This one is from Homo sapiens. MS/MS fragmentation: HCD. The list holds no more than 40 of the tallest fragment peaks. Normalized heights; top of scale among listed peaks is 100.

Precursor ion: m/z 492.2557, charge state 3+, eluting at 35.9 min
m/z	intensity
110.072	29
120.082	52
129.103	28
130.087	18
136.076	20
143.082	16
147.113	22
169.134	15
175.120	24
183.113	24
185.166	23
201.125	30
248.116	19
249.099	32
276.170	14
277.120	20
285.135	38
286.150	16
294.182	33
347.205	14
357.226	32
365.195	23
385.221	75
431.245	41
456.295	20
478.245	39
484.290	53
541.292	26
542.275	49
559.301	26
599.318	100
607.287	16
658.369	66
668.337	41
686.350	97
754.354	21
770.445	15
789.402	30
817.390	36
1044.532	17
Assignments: y1 147.11 | y2 294.18 | y3 431.25 | y4 559.30 | y5 658.37 | b2 286.15 | b3 385.22 | b4 484.29 | b5 599.32 | b6 686.35 | b7 817.39 | y1-H2O 129.10 | y1-NH3 130.09 | y2-H2O 276.17 | y4-H2O 541.29 | y4-NH3 542.28 | b6-H2O 668.34 | a3 357.23 | a4 456.30 | int. HF 285.14 | int. VQH 365.20 | immonium H 110.07 | immonium F 120.08
Hits:
  REVVDSMVQHFK [0.99]
Modified residues: none
Calculated monoisotopic mass: 1473.7398 Da
Precursor mass error: +3.7 ppm
Backbone bonds with an ion: 10 of 11
Protein: Protein argonaute-3 (AGO3, Q9H9G7)
Location: 64-75